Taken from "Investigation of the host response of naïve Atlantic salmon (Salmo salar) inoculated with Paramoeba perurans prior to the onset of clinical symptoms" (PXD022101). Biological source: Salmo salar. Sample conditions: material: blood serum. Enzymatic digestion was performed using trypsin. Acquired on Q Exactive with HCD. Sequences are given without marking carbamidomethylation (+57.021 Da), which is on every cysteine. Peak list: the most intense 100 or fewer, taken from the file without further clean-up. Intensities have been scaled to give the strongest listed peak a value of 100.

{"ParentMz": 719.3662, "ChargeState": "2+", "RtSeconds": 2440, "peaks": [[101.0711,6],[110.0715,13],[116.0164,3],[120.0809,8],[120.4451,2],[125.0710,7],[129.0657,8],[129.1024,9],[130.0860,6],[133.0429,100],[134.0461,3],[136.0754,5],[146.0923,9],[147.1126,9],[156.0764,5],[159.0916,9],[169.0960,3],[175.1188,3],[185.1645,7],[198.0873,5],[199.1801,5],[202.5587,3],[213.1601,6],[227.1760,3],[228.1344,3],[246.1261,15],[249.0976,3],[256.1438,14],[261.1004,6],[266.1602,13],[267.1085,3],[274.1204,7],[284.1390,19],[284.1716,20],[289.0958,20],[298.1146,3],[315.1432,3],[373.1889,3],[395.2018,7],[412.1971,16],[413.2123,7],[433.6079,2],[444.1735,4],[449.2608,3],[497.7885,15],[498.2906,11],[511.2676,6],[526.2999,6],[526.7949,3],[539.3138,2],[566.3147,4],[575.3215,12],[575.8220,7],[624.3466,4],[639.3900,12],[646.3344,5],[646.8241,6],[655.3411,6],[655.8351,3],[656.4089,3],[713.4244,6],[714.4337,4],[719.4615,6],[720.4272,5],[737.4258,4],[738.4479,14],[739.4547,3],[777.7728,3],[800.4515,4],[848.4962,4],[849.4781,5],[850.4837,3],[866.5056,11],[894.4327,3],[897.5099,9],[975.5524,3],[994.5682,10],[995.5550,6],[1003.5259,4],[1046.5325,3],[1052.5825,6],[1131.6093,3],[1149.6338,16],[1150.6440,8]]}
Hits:
  GACPWQVLLEHK	0.99
Chemical formula: C65H100N18O17S
Error: -3.9 ppm
Cleavages seen: 10 of 11
Taxon: Salmo salar
Observed mass: 1436.718 Da
Peak assignments: 133.0429 immonium C(cam), 289.0958 b3, 284.1716 y2, 412.1971 int. PWQ, 1149.6338 y9, 738.4479 y6, 110.0715 immonium H, 266.1602 y2-H2O, 575.3215 y9++, 639.3900 y5, 866.5056 y7, 147.1126 y1, 129.1024 y1-H2O, 159.0916 immonium W, 129.0657 b2, 1150.6440 y9 13C, 413.2123 y3, 395.2018 y3-H2O, 575.8220 y9++ 13C, 526.2999 y4, 1052.5825 y8, 511.2676 int. PWQV, 261.1004 a3, 646.8241 y10-NH3++, 101.0711 a2, 655.3411 y10++, 130.0860 y1-NH3, 646.3344 y10-H2O++, 849.4781 y7-NH3, 624.3466 int. PWQVL, 848.4962 y7-H2O, 566.3147 y9-H2O++, 134.0461 immonium C(cam) 13C, 739.4547 y6 13C, 894.4327 b8-H2O, 526.7949 y8++, 850.4837 y7-NH3 13C